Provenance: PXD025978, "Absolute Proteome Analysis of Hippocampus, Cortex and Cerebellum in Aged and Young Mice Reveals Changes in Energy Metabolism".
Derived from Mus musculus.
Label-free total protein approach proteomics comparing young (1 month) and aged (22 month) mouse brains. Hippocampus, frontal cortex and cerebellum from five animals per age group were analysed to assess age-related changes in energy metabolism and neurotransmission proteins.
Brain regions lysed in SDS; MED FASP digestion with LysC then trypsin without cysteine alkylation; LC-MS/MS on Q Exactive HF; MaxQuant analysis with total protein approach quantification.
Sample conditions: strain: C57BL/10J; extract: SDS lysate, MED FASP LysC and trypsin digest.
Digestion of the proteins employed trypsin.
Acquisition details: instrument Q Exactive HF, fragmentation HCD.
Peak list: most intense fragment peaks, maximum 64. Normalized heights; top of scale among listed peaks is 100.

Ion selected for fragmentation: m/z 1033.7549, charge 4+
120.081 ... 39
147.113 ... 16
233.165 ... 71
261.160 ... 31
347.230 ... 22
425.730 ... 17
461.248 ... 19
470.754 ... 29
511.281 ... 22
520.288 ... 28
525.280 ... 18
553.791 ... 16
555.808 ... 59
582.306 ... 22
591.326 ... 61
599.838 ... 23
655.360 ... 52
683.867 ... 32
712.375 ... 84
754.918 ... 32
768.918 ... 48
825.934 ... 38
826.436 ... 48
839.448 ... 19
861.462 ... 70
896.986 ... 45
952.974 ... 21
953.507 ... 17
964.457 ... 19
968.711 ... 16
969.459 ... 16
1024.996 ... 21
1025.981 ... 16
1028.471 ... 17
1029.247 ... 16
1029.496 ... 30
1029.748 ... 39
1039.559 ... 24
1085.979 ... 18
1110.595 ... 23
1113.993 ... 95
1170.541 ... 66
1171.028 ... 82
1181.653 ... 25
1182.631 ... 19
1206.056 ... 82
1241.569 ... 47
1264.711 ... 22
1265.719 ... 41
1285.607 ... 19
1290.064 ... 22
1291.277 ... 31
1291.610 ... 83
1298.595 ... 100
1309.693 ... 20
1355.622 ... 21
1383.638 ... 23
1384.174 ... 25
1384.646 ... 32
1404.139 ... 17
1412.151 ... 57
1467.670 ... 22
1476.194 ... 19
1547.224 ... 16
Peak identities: imm F 120.081, y1 147.113, a2 233.165, b2 261.160, y3 347.230, b8++ 470.754, b9-H2O++ 511.281, b9++ 520.288, b10++ 555.808, b11++ 591.326, b12++ 655.360, b13++ 683.867, b14++ 712.375, b15++ 768.918, b16++ 825.934, b16++ isotope 826.436, b7 839.448, b17++ 861.462, b18++ 896.986, b19++ 953.507, y34++++ 968.711, y15++ 1028.471, parent-H2O++++ 1029.247, parent-NH3++++ 1029.496, parent-NH3++++ isotope 1029.748, b9 1039.559, b10 1110.595, y17++ 1113.993, y18++ 1170.541, b11 1181.653, y19++ 1206.056, y20++ 1241.569, y21-NH3++ 1290.064, y34+++ 1291.277, y34+++ isotope 1291.610, y21++ 1298.595, b12 1309.693, y23++ 1383.638, y24++ 1412.151, y25-NH3++ 1467.670, y25++ 1476.194, y27++ 1547.224
Best hit: LFPTRSHTVAAQGGINAALGNMEEDNWRWHFYDTVK [probable, 90%]
Mods: none | Formula: C185H271N53O54S | Share of listed intensity explained: 76% | Cleavages seen: 17 of 35 | Source protein: Succinate dehydrogenase [ubiquinone] flavoprotein subunit, mitochondrial (Sdha, Q8K2B3) | Species: Mus musculus | Residues whose order the peaks leave open: L1-F2, P3-H7, G20-N21, M22-D33, T34-V35